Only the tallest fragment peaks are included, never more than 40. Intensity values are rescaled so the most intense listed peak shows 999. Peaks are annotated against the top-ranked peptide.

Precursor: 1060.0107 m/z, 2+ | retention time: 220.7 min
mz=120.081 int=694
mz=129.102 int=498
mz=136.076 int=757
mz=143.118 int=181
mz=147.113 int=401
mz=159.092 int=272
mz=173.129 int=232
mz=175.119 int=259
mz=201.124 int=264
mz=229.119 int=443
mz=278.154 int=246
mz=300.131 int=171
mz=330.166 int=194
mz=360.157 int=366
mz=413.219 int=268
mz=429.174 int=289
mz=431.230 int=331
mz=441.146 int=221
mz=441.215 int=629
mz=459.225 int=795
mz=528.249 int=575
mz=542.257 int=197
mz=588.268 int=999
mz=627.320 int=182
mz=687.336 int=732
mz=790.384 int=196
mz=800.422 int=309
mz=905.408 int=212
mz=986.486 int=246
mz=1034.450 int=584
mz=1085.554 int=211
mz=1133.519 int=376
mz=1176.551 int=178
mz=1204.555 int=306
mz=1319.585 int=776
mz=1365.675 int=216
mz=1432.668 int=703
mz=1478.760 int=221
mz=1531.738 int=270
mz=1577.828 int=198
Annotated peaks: y1 at 147.113, y2 at 278.154, y3 at 441.215, y4 at 528.249, y5 at 627.320, y6 at 790.384, y7 at 905.408, y8 at 1034.450, y9 at 1133.519, y10 at 1204.555, y11 at 1319.585, y12 at 1432.668, y13 at 1531.738, b3 at 360.157, b4 at 459.225, b5 at 588.268, b6 at 687.336, b7 at 800.422, b9 at 986.486, b10 at 1085.554, y1-H2O at 129.102, a4 at 431.230, int. TV-CO at 173.129, int. TV at 201.124, int. VE at 229.119, int. TVE at 330.166, Imm-F at 120.081, Imm-Y at 136.076
First choice: [Gln->pyro-Glu]-QFTVEVIDAVEDYVSYMK (0.99)
PTMs: cyclisation to pyroglutamate on the N-terminus; Precursor error: +9.5 ppm; Share of listed intensity explained: 82%; Cleavages seen: 15 of 17; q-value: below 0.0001; Taxon: Bombyx mori; Measured neutral mass: 2118.007 Da

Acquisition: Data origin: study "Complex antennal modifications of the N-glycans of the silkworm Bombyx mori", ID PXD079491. Species of origin: Bombyx mori. Silkworm proteins, HILIC-enriched and trypsin-digested in solution (or gel bands in-gel digested), run on an Ultimate 3000 nano-HPLC with PepMap precolumn and a Q Exactive HF by LC-MS/MS. Experimental condition: extract: HILIC glycopeptide enrichment, trypsin in-solution digest. Proteins were digested with trypsin. Instrument = Q Exactive HF; fragmentation = HCD.